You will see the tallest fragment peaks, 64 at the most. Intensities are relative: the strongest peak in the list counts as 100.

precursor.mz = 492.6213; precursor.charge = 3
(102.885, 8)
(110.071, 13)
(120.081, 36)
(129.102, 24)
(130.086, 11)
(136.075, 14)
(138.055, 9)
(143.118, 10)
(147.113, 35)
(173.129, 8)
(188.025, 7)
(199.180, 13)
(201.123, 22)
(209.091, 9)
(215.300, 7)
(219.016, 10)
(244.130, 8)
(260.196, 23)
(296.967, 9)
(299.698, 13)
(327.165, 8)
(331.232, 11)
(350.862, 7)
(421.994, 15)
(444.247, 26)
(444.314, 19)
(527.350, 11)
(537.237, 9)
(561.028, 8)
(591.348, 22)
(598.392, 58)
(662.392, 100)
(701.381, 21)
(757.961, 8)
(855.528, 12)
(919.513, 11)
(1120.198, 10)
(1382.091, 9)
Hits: {"DKTVISGLAM[Oxidation]LALK": "very strong"}
Mods: oxidation on M10
Theoretical neutral mass: 1474.8429 Da
Intensity explained: 66%
Bond coverage: 10 of 13
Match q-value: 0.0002
Observed mass: 1474.842 Da
Order taken from the database: D1-K2, T3-V4, S6-G7
Annotation: 147.11 is y1; 260.20 is y2; 331.23 is y3; 444.31 is y4; 591.35 is y5; 662.39 is y6; 919.51 is y9; 244.13 is b2; 444.25 is b4; 701.38 is b7; 129.10 is y1-H2O; 130.09 is y1-NH3; 527.35 is y5-CH4SO; 598.39 is y6-CH4SO; 855.53 is y9-CH4SO; 327.17 is b3-H2O; 173.13 is int TV-CO; 201.12 is int TV

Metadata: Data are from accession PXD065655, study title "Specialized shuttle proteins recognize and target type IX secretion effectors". The sample is from Flavobacterium johnsoniae. The sample: strain: CJ1827 (streptomycin-resistant derivative of ATCC 17061); material: cell lysate; medium: Casitone Yeast Extract (CYE); extract: anti-GFP co-immunoprecipitation after DSSO cross-linking. Digestion protease: trypsin. Note that the instrument was Q Exactive Plus. These are deconvoluted peaks, so an ion of higher charge, the precursor included, can appear at its 1+ m/z.